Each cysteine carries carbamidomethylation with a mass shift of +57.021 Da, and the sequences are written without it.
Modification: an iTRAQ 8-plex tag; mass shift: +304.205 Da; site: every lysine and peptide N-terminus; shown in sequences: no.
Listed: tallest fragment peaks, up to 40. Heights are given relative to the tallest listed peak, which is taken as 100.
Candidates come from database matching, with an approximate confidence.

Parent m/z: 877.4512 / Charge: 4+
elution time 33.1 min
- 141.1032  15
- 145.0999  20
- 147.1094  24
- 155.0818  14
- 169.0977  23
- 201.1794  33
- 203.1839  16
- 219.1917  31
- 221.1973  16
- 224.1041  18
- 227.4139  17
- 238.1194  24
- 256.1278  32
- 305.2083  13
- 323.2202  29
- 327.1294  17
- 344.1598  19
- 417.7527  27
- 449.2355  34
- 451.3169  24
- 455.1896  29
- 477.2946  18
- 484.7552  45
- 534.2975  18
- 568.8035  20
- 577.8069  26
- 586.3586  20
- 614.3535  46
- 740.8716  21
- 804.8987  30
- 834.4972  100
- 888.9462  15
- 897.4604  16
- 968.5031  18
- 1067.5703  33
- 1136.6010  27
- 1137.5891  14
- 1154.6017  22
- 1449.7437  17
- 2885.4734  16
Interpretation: TAHPADAVSPGGDQPAPASLESGPSAPGTQK [0.90]
Chemical formula: C136[13C]14H240N42[15N]2O52
Calculated mass: 3505.7899 Da
Mass error: -4.0 ppm
Matched intensity: 73%
Cleavages seen: 12 of 30
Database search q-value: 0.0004
Residues the ladder does not order: T1-A2, P4-D6, P10-D13, P15-A16, P17-E21, S22-A26, P27-Q30
Peak labels:
- 141.1032  15 <internal PA-CO>
- 145.0999  20 <unknown>
- 147.1094  24 <unknown>
- 155.0818  14 <internal PG>
- 169.0977  23 <internal PA>
- 201.1794  33 <unknown>
- 203.1839  16 <unknown>
- 219.1917  31 <unknown>
- 221.1973  16 <unknown>
- 224.1041  18 <unknown>
- 227.4139  17 <unknown>
- 238.1194  24 <internal PAS-H2O>
- 256.1278  32 <internal PAS>
- 305.2083  13 <unknown>
- 323.2202  29 <unknown>
- 327.1294  17 <internal PGGD>
- 344.1598  19 <unknown>
- 417.7527  27 <y5++>
- 449.2355  34 <b6++>
- 451.3169  24 <y1>
- 455.1896  29 <internal PGGDQ>
- 477.2946  18 <b2>
- 484.7552  45 <b7++>
- 534.2975  18 <b8++>
- 568.8035  20 <b9-H2O++>
- 577.8069  26 <b9++>
- 586.3586  20 <a3>
- 614.3535  46 <b3>
- 740.8716  21 <b13++>
- 804.8987  30 <b14++>
- 834.4972  100 <y5>
- 888.9462  15 <b16++>
- 897.4604  16 <b6>
- 968.5031  18 <b7>
- 1067.5703  33 <b8>
- 1136.6010  27 <b9-H2O>
- 1137.5891  14 <b21++>
- 1154.6017  22 <b9>
- 1449.7437  17 <unknown>
- 2885.4734  16 <unknown>

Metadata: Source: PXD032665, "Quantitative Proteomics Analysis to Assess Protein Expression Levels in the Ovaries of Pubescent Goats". The sample was taken from Capra hircus. Conditions of this sample: strain: Anhui white goat; material: ovary; itraq mix: prepubertal and pubertal ovaries. The protease used was trypsin. Acquisition was done on Q Exactive HF.